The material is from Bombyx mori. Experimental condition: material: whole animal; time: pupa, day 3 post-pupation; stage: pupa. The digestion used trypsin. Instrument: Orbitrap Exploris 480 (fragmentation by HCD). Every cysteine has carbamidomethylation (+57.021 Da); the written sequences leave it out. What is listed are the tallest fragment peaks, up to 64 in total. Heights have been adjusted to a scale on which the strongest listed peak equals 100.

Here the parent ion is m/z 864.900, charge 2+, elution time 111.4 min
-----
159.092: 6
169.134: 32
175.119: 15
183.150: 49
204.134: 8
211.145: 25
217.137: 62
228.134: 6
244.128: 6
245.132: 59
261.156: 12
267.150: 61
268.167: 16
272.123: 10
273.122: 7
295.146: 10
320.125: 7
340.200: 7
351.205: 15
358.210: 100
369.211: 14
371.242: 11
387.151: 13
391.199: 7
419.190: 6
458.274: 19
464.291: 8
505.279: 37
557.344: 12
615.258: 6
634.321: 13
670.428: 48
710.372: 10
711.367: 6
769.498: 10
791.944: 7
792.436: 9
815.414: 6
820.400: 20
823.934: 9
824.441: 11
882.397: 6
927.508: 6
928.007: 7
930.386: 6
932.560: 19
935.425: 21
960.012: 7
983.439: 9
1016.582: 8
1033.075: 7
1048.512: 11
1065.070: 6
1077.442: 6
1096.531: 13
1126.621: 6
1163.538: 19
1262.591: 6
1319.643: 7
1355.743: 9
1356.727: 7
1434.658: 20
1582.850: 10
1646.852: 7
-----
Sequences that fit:
1. FFDGVDIDWEFPGGK (prob. 99%)
Molecular formula: C83H109N17O24
Matched intensity: 37%
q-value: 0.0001
Observed mass: 1727.785 Da
What each peak is:
y(4) 358.210
a(2) 267.150
y(5) 505.279
y(8) 935.425
y(13) 1434.658
y(7) 820.400
y(10) 1163.538
y(6) 634.321
internal-DGVD 387.151
y(3) 261.156
y(9) 1048.512
b(2) 295.146
internal-DGV 272.123
y(2) 204.134
y(4)-18 340.200
internal-FDG 320.125
imm(W) 159.092
y(3)-17 244.128